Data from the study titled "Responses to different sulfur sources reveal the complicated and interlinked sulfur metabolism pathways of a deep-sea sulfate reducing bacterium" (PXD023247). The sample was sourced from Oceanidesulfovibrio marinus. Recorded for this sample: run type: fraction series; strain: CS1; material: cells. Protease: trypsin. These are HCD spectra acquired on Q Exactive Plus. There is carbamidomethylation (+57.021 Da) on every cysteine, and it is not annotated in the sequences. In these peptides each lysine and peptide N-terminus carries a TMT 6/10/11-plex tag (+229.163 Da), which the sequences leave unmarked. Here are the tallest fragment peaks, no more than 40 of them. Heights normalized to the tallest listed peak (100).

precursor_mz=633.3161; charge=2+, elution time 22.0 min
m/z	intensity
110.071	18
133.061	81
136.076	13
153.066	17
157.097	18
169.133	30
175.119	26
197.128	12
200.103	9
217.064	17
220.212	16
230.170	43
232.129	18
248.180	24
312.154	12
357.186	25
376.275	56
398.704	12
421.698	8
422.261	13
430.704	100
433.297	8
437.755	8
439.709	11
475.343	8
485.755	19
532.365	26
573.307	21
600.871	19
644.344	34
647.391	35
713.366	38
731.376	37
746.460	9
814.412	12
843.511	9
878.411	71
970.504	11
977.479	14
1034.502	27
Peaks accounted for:
133.061	y1
878.411	b6
230.170	intact tag
713.366	b5-H2O
731.376	b5
644.344	b4
1034.502	b8
573.307	b3
232.129	y2
977.479	b7
814.412	b6-CH4SO
970.504	b8-CH4SO
Sequence: EVDASM(+15.99)VGVN, probability 0.99
Molecular formula: C49[13C]4H89N12[15N]O20S
Calculated mass: 1264.6172 Da
Precursor error: +0.3 ppm
Share of listed intensity explained: 41%
Cleavages seen: 7 of 9
Source protein: Gamma-glutamyl phosphate reductase (proA, A0ABX6NCR7)
Residues: 363-372
Taxon: Oceanidesulfovibrio marinus
Observed mass: 1264.618 Da
Order taken from the database: E1-D3